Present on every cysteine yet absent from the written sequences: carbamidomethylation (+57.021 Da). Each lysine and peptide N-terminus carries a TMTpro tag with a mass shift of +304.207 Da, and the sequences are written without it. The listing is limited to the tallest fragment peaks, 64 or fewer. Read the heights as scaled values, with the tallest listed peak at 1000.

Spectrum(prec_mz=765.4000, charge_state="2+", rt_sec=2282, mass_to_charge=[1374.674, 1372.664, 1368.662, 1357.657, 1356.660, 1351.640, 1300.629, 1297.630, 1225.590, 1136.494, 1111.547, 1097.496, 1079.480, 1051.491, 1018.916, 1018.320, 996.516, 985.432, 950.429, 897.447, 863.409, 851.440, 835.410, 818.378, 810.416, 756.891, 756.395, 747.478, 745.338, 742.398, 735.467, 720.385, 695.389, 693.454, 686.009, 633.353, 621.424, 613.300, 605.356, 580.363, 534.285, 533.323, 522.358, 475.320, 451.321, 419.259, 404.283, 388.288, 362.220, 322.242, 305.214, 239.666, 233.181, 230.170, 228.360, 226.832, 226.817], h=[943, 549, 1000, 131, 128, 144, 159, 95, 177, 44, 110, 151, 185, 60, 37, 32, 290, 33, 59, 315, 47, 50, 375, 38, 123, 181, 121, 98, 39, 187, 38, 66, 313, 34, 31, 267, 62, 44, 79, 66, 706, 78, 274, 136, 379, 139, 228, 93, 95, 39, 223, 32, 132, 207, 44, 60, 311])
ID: NDVSDS[Formyl]EK
Posterior probability: 0.90
Runners-up: -
Molecular formula: C51[13C]14H106N12[15N]4O25; Theoretical neutral mass: 1528.7866 Da; Precursor error: -0.8 ppm; Share of listed intensity explained: 40%; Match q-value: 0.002; Order not fixed by the main ion series: none
Matched peaks: 305.214 is tag ion | 419.259 is b1+ | 451.321 is y1+ | 534.285 is b2+ | 580.363 is y2+ | 605.356 is a3+ | 633.353 is b3+ | 695.389 is y3+ | 720.385 is b4+ | 756.395 is p-H2O++ | 756.891 is p-NH3++ | 810.416 is y4+ | 818.378 is b5-NH3+ | 835.410 is b5+ | 897.447 is y5+ | 996.516 is y6+ | 1051.491 is a7+ | 1079.480 is b7+ | 1111.547 is y7+

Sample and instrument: Cleaved with trypsin. The instrument in this experiment was Orbitrap Fusion Lumos.